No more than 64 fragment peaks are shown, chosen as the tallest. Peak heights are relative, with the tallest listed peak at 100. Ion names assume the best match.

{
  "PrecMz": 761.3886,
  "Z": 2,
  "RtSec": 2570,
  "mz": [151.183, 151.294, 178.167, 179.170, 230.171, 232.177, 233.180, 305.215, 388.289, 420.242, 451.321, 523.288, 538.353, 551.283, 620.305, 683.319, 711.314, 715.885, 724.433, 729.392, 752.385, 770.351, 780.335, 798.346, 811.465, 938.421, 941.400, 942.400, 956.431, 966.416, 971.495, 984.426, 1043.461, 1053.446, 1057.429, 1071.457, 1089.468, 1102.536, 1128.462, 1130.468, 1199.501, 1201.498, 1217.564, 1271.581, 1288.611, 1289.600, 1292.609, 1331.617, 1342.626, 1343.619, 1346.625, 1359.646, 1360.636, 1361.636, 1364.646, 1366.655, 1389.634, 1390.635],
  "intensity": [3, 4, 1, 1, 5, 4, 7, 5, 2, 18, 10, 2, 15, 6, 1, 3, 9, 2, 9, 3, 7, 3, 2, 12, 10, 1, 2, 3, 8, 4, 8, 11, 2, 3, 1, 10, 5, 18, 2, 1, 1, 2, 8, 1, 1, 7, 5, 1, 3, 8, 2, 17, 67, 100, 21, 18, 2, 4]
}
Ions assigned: y1 +K(+304.21) 451.321 | y2 +S 538.353 | y3 +W 724.433 | y4 +S 811.465 | y5 +C(+57.02) 971.495 | y6 +M 1102.536 | b1 +(+304.21)-D 420.242 | b2 +M 551.283 | b3 +C(+57.02) 711.314 | b4 +S 798.346 | b5 +W 984.426 | b6 +S 1071.457 | b4-H2O 780.335 | b5-H2O 966.416 | b6-H2O 1053.446 | a2 523.288 | a3 683.319 | a4 770.351 | a5 956.431 | a6 1043.461 | parent-H2O²⁺ 752.385 | whole tag 305.215
Matches:
  (+304.21)-DMC(+57.02)SWSK(+304.21)	0.99
Modified residues: a TMTpro tag on the N-terminus, carbamidomethylation on C3 and a TMTpro tag on K7 | Formula: C53[13C]14H106N12[15N]4O19S2 | Theoretical neutral mass: 1520.7613 Da | Error: +0.9 ppm | Explained intensity: 36% | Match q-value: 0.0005 | Protein: Unconventional myosin-Va (Myo5a, Q99104) | Measured neutral mass: 1520.763 Da

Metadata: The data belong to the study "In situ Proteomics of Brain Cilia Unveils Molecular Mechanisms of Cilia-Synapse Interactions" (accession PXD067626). This one is from Mus musculus. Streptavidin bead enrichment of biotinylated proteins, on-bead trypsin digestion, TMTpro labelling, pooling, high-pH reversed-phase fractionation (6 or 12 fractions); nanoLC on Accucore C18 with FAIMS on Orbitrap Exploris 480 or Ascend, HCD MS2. Recorded for this sample: extract: streptavidin-enriched biotinylated proteins; fraction: fraction 8. The protease used was trypsin. How were the ions fragmented? By HCD.